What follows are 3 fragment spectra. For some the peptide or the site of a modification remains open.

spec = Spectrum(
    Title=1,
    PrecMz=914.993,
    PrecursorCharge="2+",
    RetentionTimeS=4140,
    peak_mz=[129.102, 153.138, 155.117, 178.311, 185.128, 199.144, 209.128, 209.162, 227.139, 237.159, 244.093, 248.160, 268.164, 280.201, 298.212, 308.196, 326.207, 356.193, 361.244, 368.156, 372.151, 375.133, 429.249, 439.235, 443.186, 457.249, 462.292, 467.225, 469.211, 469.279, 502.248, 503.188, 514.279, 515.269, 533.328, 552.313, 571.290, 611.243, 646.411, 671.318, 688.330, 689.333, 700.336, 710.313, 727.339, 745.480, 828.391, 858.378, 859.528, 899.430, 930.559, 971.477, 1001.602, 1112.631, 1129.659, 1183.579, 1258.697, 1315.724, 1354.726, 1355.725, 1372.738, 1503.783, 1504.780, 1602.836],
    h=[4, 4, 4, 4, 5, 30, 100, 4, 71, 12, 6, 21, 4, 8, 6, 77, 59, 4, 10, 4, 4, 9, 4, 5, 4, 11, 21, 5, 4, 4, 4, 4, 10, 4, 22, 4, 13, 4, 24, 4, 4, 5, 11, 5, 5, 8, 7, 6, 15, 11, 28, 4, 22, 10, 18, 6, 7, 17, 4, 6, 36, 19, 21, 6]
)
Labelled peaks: y2 +TK (248.160), y3 +I (361.244), y4 +T (462.292), y5 +A (533.328), y6 +L (646.411), y7 +V (745.480), y8 +N (859.528), y9 +A (930.559), y10 +A (1001.602), y11 +Q (1129.659), y12 +E (1258.697), y13 +G (1315.724), y14 +G (1372.738), y15 +M (1503.783), y16 +V (1602.836), b2 +[Delta:H(2)C(2)]-IS (227.139), b3 +V (326.207), b4 +M (457.249), b6 +GG (571.290), b7 +E (700.336), b8 +Q (828.391), b9 +A (899.430), b12 +ANV (1183.579), y1-18 (129.102), y11-17 (1112.631), y14-18 (1354.726), y14-17 (1355.725), b2-18 (209.128), b3-18 (308.196), b4-18 (439.235), a2 (199.144), a3 (298.212), a4 (429.249), int(LA) (185.128), int(GGE) (244.093), int(AANV) (356.193), int(GGEQ) (372.151), int(MGGE) (375.133), y15 M+1 (1504.780)
Shortlist:
1. [Delta:H(2)C(2)]-ISVMGGEQAANVLATITK (confidence 85%)
2. another sequence or form (confidence 15%)

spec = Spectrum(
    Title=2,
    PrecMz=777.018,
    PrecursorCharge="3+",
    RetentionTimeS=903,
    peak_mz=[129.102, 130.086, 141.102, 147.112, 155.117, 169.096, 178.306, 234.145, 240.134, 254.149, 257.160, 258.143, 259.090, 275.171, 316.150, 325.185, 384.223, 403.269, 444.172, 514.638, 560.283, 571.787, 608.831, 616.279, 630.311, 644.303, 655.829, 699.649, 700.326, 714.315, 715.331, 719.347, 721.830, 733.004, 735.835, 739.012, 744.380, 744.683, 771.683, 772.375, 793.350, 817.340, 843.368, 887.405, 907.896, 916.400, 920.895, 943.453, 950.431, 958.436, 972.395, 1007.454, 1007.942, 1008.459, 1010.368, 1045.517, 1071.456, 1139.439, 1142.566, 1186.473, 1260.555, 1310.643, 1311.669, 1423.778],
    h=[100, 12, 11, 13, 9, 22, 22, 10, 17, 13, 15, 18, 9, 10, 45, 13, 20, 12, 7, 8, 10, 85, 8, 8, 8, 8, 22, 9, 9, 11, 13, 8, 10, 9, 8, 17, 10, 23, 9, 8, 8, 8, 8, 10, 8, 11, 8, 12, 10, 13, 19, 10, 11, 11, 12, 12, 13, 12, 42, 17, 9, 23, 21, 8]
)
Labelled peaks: none made
Shortlist: unidentified

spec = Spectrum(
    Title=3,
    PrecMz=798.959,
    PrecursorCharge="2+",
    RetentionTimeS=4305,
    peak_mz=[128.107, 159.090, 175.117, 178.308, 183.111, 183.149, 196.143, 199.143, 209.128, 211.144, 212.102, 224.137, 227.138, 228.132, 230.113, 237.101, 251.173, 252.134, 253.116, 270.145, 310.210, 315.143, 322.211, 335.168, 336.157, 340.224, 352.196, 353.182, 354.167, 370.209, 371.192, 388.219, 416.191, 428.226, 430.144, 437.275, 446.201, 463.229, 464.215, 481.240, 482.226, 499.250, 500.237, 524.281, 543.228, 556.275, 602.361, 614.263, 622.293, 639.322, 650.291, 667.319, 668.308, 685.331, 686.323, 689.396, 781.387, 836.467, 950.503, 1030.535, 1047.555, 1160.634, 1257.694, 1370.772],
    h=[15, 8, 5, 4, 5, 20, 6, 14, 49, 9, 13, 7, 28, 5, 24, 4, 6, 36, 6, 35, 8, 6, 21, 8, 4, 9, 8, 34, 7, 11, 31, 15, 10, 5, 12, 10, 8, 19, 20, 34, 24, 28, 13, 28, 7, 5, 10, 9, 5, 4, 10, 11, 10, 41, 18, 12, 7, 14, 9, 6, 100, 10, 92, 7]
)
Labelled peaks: y1 +R (175.117), y5 (602.361), y6 +S (689.396), y7 +F (836.467), y8 +N (950.503), y9 +P (1047.555), y9^2 (524.281), y10 +L (1160.634), y11 +P (1257.694), y12 +L (1370.772), b2 +[Delta:H(2)C(2)]-IS (227.138), b3 +L (340.224), b4 +P (437.275), y9-17 (1030.535), b2-18 (209.128), b3-18 (322.211), a2 (199.143), int(PNFS) (446.201)
Shortlist:
1. [Delta:H(2)C(2)]-ISLPLPNFSSLNLR (confidence 85%)
2. another sequence or form (confidence 15%)

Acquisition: The digest was prepared with trypsin. How were the spectra acquired? On Orbitrap Fusion Lumos, using HCD.